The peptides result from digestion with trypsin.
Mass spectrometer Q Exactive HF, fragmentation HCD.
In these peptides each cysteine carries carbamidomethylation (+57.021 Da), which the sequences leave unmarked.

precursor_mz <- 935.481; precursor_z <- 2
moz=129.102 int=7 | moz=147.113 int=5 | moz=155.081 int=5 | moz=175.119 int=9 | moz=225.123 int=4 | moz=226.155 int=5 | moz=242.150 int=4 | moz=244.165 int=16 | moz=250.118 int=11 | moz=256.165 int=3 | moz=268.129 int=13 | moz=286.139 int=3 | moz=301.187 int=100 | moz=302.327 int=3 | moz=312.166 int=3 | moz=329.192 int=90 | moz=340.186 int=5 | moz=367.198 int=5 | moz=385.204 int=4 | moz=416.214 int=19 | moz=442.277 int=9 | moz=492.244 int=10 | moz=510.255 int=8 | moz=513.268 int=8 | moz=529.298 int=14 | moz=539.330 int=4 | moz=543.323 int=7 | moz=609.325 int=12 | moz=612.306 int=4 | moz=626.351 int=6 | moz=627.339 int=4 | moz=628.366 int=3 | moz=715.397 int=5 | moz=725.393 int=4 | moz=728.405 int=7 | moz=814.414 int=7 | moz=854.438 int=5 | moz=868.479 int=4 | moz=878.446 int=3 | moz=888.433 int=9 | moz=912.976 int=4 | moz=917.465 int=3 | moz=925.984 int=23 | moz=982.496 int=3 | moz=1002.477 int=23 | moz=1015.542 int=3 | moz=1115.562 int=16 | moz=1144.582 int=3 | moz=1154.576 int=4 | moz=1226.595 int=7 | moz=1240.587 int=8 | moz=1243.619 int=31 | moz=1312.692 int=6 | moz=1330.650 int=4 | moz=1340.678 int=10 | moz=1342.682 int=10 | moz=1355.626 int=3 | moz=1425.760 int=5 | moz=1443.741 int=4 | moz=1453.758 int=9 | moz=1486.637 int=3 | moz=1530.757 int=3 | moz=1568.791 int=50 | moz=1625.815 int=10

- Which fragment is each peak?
  175.119: y1 | 225.123: b2-18 | 268.129: internal-PST-18 | 286.139: internal-PST | 312.166: y3-17 | 329.192: y3 | 340.186: b3 | 416.214: internal-STVQ | 442.277: y4 | 510.255: b5-18 | 513.268: internal-PSTVQ | 543.323: y5 | 609.325: b6-18 | 626.351: internal-PSTVQL | 627.339: b6 | 728.405: y7 | 814.414: y15^2 | 868.479: b8 | 888.433: y8 | 1002.477: y9 | 1115.562: y10 | 1226.595: y11-17 | 1243.619: y11 | 1342.682: y12 | 1443.741: y13 | 1530.757: y14

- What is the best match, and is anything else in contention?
  [Acetyl]-SLPSTVQLNCGQTLPGR
Confidence in the match: almost certain
Alternative assignments: none in contention

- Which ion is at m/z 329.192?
  m/z 329.192 is identified as y3, representing the last 3 residues (PGR), charge 1+.

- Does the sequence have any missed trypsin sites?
  There are none.